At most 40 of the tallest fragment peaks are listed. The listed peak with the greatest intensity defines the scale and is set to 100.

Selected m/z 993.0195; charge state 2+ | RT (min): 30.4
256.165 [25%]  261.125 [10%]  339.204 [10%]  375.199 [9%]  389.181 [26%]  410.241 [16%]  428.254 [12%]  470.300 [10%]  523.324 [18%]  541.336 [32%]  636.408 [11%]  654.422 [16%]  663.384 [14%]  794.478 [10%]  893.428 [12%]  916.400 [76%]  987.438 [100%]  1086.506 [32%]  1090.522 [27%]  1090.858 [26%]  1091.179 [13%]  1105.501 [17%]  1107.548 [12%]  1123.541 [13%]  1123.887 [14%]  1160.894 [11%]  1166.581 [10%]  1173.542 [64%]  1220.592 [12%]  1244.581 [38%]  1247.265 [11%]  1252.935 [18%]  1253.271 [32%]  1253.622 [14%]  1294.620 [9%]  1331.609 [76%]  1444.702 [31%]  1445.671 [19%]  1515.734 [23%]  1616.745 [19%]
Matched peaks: y3 (375.199); y8 (916.400); y9 (987.438); y10 (1086.506); y11 (1173.542); y12 (1244.581); y13 (1331.609); y14 (1444.702); y15 (1515.734); b3 (256.165); b5 (470.300); b6 (541.336); b7 (654.422); b6-H2O (523.324); b7-H2O (636.408); b9-H2O (794.478)
Ranked matches: {"ALALTALSASVAPEEADEAR": "90%"}
Mods: none
Formula: C84H141N23O32
Monoisotopic mass: 1984.0113 Da
Intensity explained: 60%
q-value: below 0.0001
Protein's organism: Myxococcus xanthus
Observed mass: 1984.024 Da
Order taken from the database: A1-A3, L4-T5, P13-D17, E18-R20

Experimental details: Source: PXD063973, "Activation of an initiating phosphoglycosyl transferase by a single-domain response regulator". The biological material was derived from Myxococcus xanthus DK 1622. Sample details: strain: DK1622 background; material: cells. Cleaved with trypsin. Acquisition details: instrument Orbitrap Exploris 480, fragmentation HCD.